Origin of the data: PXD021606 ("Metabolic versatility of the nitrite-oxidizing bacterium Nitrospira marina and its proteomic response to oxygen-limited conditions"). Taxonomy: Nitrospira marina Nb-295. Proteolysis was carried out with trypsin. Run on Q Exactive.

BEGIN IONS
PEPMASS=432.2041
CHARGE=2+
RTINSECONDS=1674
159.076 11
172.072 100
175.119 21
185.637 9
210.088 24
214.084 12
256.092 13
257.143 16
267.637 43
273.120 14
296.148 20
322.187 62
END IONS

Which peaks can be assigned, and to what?
159.08  int. GT
172.07  b2
175.12  y1
256.09  b3-NH3
267.64  y4 2+
273.12  b3
296.15  y5 2+
322.19  y2

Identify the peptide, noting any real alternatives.
NGTGPDFR
Confidence: probable, 95%
Next best: none close

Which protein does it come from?
Plastocyanin-like domain-containing protein (NITMOv2_3660, A0A0K2GHG0, Nitrospira moscoviensis), residues 329 to 336 (shared; other genes: 2).